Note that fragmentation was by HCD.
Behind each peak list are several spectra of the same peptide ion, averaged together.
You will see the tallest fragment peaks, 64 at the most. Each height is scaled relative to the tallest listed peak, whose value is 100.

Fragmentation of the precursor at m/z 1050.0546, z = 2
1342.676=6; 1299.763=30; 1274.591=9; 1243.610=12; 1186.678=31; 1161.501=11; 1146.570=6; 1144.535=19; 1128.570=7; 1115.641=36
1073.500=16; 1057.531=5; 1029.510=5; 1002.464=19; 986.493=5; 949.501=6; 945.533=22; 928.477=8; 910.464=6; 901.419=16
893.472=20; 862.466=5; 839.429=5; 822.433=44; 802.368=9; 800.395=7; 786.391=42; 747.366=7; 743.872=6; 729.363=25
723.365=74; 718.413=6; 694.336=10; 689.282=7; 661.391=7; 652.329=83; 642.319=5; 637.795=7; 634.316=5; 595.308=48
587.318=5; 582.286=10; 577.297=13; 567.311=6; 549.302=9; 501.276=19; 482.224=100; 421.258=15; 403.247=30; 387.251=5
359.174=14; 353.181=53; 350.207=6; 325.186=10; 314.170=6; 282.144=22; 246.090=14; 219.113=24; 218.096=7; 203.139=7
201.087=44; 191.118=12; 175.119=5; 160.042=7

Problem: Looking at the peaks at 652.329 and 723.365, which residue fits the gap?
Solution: The residue mass of alanine (A) is 71.037, which matches the gap of 71.036.

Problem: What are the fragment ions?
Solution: y(2) +AL at 203.139, y(3) +F at 350.207, y(6) +PTL at 661.391, y(7) +G at 718.413, y(9) +GS at 862.466, y(10) +S at 949.501, b(3) +Q[Gln->pyro-Glu]AV at 282.144, b(4) +A at 353.181, b(5) +E at 482.224, b(6) +I at 595.308, b(7) +G at 652.329, b(8) +A at 723.365, b(9) +V at 822.433, b(10) +A at 893.472, b(6)-H2O at 577.297, b(7)-H2O at 634.316, a(4) at 325.186, a(6) at 567.311, int FA-CO at 191.118, int AE at 201.087, int FA at 219.113, int AEI at 314.170

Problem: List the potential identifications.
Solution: Q[Gln->pyro-Glu]AVAEIGAVASGISGSGPTLFAL
Reliability: very strong, 99%

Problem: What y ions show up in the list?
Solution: y2, y3, y6, y7, y9 and y10.

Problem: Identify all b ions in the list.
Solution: b3, b4, b5, b6, b7, b8, b9 and b10.

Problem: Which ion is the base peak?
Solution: Peak m/z 482.224 -> b(5): the first 5 residues (QAVAE), charge 1+.